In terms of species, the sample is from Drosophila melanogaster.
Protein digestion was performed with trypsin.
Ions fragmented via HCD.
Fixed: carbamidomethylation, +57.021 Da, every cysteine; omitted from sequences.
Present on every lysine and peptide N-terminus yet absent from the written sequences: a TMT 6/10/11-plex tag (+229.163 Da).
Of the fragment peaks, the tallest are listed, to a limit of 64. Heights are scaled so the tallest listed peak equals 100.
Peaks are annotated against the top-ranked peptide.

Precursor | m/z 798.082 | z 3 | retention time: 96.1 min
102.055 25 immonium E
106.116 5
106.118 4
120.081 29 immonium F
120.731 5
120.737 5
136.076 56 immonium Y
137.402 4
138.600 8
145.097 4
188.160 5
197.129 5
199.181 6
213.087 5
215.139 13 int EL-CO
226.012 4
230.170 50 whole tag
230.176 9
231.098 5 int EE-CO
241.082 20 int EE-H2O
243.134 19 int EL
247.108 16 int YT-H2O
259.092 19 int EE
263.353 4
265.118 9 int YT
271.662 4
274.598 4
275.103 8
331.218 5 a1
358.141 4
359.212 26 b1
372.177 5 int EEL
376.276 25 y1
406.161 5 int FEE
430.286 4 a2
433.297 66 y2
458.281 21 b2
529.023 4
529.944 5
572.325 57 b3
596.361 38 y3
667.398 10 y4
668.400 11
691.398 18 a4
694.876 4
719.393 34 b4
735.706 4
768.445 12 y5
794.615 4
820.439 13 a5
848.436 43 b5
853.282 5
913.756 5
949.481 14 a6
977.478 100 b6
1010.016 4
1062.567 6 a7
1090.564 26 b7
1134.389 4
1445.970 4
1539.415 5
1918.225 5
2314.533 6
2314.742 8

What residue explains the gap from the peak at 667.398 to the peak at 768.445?
The peaks are 101.047 apart, matching threonine (T) with residue mass 101.048.

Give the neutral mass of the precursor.
Neutral mass: 2391.224 Da; formula: (m/z − 1.00728) × 3.

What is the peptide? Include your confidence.
EVNFEELLEEYTAYGK (99%)

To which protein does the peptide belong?
FI02832p (Rad17-RA, B8A3U8), residues 237 to 252 (shared; other genes: 1).